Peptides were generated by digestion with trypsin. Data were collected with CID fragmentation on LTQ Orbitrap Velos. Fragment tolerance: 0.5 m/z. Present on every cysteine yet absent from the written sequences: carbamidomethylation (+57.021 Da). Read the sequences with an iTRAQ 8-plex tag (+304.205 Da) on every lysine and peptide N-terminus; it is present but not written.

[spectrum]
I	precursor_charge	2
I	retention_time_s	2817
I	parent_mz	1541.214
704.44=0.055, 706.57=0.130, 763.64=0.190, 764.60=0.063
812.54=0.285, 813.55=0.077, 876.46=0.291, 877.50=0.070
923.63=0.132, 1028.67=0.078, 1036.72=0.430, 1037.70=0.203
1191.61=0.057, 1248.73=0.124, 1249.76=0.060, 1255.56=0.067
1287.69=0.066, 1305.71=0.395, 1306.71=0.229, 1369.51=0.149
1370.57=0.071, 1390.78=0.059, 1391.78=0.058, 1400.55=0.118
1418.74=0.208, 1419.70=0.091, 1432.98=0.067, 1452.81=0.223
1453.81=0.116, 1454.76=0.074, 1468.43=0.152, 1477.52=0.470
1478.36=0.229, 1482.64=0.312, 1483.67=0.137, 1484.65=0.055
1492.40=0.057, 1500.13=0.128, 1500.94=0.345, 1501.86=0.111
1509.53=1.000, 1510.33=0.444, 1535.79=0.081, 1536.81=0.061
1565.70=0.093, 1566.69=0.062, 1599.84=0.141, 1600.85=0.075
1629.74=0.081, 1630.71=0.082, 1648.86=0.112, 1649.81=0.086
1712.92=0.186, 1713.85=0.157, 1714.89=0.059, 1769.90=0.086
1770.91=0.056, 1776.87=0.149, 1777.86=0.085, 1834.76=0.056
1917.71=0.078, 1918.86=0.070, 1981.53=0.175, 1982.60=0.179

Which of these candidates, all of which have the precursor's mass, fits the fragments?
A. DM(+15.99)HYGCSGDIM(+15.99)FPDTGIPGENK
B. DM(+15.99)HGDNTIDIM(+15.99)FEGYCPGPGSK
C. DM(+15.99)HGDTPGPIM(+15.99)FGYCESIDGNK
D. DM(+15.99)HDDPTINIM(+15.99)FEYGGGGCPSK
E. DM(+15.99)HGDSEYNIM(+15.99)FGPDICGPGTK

Answer: E
The b and y ion matches total 3 for A, 4 for B, 2 for C, 1 for D and 16 for E.

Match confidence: secure, 99%
Peak annotations: b3 (704.44), y4 (706.57), y5 (763.64), y5+i (764.60), b5 (876.46), b5+i (877.50), y6 (923.63), y7 (1036.72), y7+i (1037.70), y9 (1248.73), y9+i (1249.76), b8 (1255.56), y10-H2O (1287.69), y10 (1305.71), y10+i (1306.71), b9 (1369.51), b9+i (1370.57), y11 (1452.81), y11+i (1453.81), b10 (1482.64), b10+i (1483.67), y12 (1599.84), y12+i (1600.85), b11 (1629.74), b11+i (1630.71), y13 (1712.92), y13+i (1713.85), b12 (1776.87), b12+i (1777.86)